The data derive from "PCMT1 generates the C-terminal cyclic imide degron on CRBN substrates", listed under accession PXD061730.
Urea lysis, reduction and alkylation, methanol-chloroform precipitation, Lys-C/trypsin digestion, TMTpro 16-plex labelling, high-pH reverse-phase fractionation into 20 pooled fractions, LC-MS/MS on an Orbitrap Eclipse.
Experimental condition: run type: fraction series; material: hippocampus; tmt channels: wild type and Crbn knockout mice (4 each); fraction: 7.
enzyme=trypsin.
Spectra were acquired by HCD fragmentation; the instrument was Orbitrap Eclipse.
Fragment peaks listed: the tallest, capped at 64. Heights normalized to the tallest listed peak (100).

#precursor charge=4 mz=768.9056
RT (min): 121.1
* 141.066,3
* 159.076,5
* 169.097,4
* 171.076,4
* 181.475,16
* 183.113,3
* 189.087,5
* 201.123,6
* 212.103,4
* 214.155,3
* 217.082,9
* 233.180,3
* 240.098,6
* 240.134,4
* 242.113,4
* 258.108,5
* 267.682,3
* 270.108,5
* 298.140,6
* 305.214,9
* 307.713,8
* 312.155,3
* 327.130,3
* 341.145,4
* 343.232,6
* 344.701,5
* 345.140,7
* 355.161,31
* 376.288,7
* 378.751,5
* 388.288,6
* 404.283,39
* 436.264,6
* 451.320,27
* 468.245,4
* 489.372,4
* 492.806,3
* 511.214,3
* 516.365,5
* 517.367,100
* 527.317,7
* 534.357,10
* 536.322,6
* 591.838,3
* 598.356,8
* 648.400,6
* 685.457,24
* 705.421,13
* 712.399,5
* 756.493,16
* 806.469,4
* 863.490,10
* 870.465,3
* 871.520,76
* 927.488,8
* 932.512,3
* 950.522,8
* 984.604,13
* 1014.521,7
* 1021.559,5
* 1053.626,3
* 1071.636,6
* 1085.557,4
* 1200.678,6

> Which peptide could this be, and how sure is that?
[+304.2071]-VIPAADLSEQISTAGTEASGTGNM[+15.9949]K[+304.2071] - 99%

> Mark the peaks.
[(517.367, "b2+"), (871.520, "b6+"), (404.283, "b1+"), (355.161, "int PAAD"), (451.320, "y1+"), (685.457, "b4+"), (756.493, "b5+"), (705.421, "y4-CH4SO+"), (984.604, "b7+"), (863.490, "y6-CH4SO+"), (534.357, "y2-CH4SO+"), (305.214, "intact tag"), (217.082, "int SE"), (598.356, "y2+"), (950.522, "y7-CH4SO+"), (927.488, "y6+"), (345.140, "int SEQ"), (376.288, "a1+"), (1014.521, "y7+"), (1200.678, "b9+"), (240.098, "int EQ-H2O"), (201.123, "int LS"), (1071.636, "b8+"), (648.400, "y3-CH4SO+"), (189.087, "int ST"), (712.399, "y3+"), (1021.559, "y8-CH4SO+"), (159.076, "int GT"), (258.108, "int EQ"), (1085.557, "y8+"), (468.245, "int PAADL"), (171.076, "int ST-H2O"), (240.134, "int PAA"), (806.469, "y5-CH4SO+"), (169.097, "int PA"), (489.372, "a2+"), (870.465, "y5+"), (1053.626, "b8-H2O+"), (141.066, "int GT-H2O"), (327.130, "int SEQ-H2O"), (183.113, "int LS-H2O")]